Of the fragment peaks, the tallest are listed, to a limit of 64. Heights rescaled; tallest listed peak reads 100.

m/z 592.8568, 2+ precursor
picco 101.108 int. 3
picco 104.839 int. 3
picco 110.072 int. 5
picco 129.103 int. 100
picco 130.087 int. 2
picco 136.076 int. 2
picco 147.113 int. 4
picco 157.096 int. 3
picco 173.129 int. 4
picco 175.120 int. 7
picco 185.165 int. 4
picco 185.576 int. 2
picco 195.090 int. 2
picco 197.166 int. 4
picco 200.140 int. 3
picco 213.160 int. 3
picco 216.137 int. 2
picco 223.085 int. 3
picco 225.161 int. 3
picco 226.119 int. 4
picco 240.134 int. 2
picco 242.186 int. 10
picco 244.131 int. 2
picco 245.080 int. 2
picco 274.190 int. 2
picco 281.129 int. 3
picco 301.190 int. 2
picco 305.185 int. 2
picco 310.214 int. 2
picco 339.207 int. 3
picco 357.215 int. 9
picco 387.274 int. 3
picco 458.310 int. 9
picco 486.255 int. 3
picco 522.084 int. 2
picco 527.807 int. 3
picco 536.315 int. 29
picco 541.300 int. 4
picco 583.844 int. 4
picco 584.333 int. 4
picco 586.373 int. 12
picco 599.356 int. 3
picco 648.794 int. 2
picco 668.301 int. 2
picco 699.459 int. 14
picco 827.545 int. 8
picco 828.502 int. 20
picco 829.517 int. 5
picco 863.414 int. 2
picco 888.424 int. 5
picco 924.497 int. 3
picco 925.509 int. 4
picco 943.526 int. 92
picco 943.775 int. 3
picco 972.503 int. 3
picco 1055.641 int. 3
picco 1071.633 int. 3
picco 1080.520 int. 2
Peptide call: LKDELQALVR (high, 99%)
Chemical formula: C52H93N15O16
Calculated monoisotopic mass: 1183.6925 Da
Bond coverage: 9 of 9
From protein: UvrB/UvrC protein (DEACI_0690, A0A8S0WW49)
Residues: 134-143
Protein's organism: Acididesulfobacillus acetoxydans
Observed mass: 1183.699 Da
Residues the ladder does not order: none
Peak assignments:
175.12 → y1
274.19 → y2
387.27 → y3
458.31 → y4
586.37 → y5
699.46 → y6
828.50 → y7
943.53 → y8
1071.63 → y9
536.32 → y9++
242.19 → b2
357.22 → b3
486.26 → b4
925.51 → y8-H2O
527.81 → y9-NH3++
225.16 → b2-NH3
339.21 → b3-H2O
583.84 → parent-H2O++
584.33 → parent-NH3++
185.17 → internal-LV-CO
213.16 → internal-LV
216.14 → internal-KD-CO
244.13 → internal-KD
245.08 → internal-DE
101.11 → K immonium

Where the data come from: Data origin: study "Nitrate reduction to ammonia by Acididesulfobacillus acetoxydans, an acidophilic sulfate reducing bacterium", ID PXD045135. The biological source of the sample is Acididesulfobacillus acetoxydans. The sample: strain: DSM 29876; material: cells; medium: anoxic basal medium with glycerol and yeast extract; time: mid-exponential phase; treatment: sulfate as electron acceptor (20 mM sulfate). The proteins underwent trypsin digestion. MS instrument: Orbitrap Exploris 480 | fragmentation: HCD.